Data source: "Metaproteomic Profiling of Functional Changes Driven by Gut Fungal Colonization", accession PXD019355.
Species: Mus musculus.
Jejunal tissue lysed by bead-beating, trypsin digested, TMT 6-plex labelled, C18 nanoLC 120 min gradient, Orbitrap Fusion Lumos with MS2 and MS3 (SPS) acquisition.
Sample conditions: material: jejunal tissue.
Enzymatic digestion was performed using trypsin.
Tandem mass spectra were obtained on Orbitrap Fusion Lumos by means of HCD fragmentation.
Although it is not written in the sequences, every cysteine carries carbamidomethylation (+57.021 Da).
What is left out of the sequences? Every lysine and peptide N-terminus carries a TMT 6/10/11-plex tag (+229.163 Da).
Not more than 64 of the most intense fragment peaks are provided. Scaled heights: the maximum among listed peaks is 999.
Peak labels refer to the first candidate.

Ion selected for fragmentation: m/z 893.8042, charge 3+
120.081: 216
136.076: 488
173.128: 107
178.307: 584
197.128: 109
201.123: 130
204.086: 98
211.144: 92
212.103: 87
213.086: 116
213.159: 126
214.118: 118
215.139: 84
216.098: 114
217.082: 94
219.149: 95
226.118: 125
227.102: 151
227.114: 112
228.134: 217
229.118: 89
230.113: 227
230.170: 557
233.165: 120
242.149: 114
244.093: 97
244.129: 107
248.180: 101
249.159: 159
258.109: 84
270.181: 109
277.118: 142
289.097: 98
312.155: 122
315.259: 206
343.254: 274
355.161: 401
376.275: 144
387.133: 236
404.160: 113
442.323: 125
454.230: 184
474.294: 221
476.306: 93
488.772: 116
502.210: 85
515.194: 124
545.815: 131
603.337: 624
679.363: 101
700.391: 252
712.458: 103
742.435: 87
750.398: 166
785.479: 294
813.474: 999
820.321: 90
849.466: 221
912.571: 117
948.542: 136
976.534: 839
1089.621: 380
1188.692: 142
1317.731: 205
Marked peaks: 343.25 b1 | 474.29 b2 | 603.34 b3 | 700.39 b4 | 813.47 b5 | 976.53 b6 | 1089.62 b7 | 1188.69 b8 | 1317.73 b9 | 315.26 a1 | 785.48 a5 | 948.54 a6 | 214.12 int VGG | 228.13 int GGI | 355.16 int PEQ | 387.13 int CPE | 454.23 int PEQV | 515.19 int QCPE | 136.08 imm(Y) | 230.17 intact tag
Proposed sequence: LMEPIYLVEIQCPEQVVGGIY - 90%
Mass error: +0.2 ppm | Share of listed intensity explained: 55% | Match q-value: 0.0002 | Precursor neutral mass: 2678.391 Da